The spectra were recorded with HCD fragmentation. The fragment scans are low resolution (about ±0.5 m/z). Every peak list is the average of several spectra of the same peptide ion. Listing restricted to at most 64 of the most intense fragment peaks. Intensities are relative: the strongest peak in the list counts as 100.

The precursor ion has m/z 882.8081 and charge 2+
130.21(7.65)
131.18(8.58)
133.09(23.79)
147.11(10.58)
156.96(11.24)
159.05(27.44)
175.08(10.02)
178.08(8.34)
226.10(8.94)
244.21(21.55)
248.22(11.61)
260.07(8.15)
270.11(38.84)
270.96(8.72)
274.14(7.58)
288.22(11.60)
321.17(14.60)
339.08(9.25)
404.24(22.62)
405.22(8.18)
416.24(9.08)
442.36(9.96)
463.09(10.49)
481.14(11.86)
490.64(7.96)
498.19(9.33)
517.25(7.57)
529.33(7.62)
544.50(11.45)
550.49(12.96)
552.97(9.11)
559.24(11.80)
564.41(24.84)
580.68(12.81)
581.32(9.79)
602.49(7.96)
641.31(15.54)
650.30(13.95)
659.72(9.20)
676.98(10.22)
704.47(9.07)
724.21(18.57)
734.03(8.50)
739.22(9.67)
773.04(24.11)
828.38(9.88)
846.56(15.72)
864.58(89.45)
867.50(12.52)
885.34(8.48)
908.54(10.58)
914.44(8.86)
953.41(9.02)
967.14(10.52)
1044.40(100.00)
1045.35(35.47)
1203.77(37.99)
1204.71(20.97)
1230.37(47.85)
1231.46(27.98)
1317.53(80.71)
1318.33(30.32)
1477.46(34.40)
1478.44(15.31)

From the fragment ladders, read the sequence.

Neutral precursor mass: 1763.602 Da, from m/z 882.8081 at charge 2+.

y series read C-terminus first; origin at water plus a proton (19.018):
y2 244.21: +225.19 = a gap that could be K/Q + P
y? 404.24: +160.03 = a gap that could be C + G
y? 564.41: +160.17 = a gap that could be C + G
y? 724.21: +159.80 = a gap that could be C + G
y? 1044.40: +320.19 = a gap, left open
y? 1230.37: +185.97 = W
y? 1317.53: +87.16 = S
y? 1477.46: +159.93 = a gap that could be C + G
MH+ exceeds the last y ion by 287.15, corresponding to a gap that could be M + R, or T + W

Series: b; read from: N-terminus; start: a proton (1.007):
b2 175.08: +174.07 = a gap that could be A + C, or S + S
b3 288.22: +113.14 = L/I

Sequence with mass gaps: <gap 174.07>L<gap 159.93>SW<gap 320.19><gap 159.80><gap 160.17><gap 160.03><gap 225.19>. L stands for leucine or isoleucine, which have the same mass.

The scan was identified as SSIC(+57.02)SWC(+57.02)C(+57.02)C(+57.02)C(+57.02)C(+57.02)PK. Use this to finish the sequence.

174.07 = SS (calculated 174.064)
159.93 = C(+57.02) (calculated 160.031)
320.19 = C(+57.02)C(+57.02) (calculated 320.061)
159.80 = C(+57.02) (calculated 160.031)
160.17 = C(+57.02) (calculated 160.031)
160.03 = C(+57.02) (calculated 160.031)
225.19 = PK (calculated 225.148)
Total: 1763.602 Da calculated, 1763.602 Da from the precursor.

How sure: 0.99
Peak annotations:
- 244.21: y2 +PK
- 404.24: y3 +C(+57.02)
- 564.41: y4 +C(+57.02)
- 724.21: y5 +C(+57.02)
- 1044.40: y7 +C(+57.02)C(+57.02)
- 1230.37: y8 +W
- 1317.53: y9 +S
- 1477.46: y10 +C(+57.02)
- 739.22: y10^2
- 175.08: b2 +SS
- 288.22: b3 +I
- 130.21: y1-NH3
- 226.10: y2-H2O
- 156.96: b2-H2O
- 270.11: b3-H2O
- 517.25: b5-H2O
- 260.07: a3
- 147.11: y1 or a2
- 159.05: W immonium
- 405.22: y3 iso1
- 1045.35: y7 iso1
- 1231.46: y8 iso1
- 1478.44: y10 iso1